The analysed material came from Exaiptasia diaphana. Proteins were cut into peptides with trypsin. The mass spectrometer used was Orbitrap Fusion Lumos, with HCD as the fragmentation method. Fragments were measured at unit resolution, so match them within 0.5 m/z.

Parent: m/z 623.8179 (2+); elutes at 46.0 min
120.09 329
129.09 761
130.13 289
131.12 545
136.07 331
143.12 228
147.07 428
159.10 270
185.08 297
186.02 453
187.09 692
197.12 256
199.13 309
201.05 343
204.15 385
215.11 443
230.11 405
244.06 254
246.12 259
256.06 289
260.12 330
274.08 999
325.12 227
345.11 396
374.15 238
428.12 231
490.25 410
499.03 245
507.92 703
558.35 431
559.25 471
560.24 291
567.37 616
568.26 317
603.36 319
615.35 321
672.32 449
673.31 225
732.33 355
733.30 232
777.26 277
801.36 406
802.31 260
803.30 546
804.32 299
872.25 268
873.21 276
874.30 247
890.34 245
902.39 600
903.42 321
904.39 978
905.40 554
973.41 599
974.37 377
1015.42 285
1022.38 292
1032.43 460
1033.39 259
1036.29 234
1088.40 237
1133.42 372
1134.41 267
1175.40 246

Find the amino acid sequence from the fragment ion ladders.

The precursor's neutral mass is 1245.621 Da, given m/z 623.8179 and charge 2+.

With water plus a proton (19.018) as the starting point, the y ladder from the C-terminus reads:
y1 147.07: +128.05 = K/Q
y2 204.15: +57.08 = G
y4 374.15: +170.00 = possibly A + V, or G + L/I (order not shown)
y6 559.25: +185.10 = possibly A + N, or G + K/Q (order not shown)
y7 672.32: +113.07 = L/I
y8 801.36: +129.04 = E
y9 902.39: +101.03 = T
y10 973.41: +71.02 = A
y11 1088.40: +114.99 = D
Last y -> MH+ (whole peptide): 158.23 = T with the terminal +57.02

b series, read from the N-terminus, beginning at a proton (1.007):
b1 159.10: +158.09 = T with the terminal +57.02
b2 274.08: +114.98 = D
b3 345.11: +71.03 = A
b ion 873.21: +528.10 = a gap, not read here

So far the sequence reads [Carbamidomethyl]-TDATEL<185.10><170.00>G(K/Q), with masses in place of the unread parts. I and L are not distinguished.

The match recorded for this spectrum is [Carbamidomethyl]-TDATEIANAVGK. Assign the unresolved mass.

AN weighs 185.080, for the gap of 185.10.
AV weighs 170.106, for the gap of 170.00.
Its calculated mass is 1245.620 Da, and the precursor gives 1245.621.

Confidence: 0.85
Marked peaks: 129.09 y1-H2O; 131.12 a1; 147.07 y1; 159.10 b1; 186.02 y2-H2O; 204.15 y2; 246.12 a2; 256.06 b2-H2O; 274.08 b2; 345.11 b3; 374.15 y4; 428.12 b4-H2O; 559.25 y6; 672.32 y7; 673.31 y7 isotope; 801.36 y8; 802.31 y8 isotope; 873.21 b8; 902.39 y9; 903.42 y9 isotope; 973.41 y10; 974.37 y10 isotope; 1015.42 a10; 1088.40 y11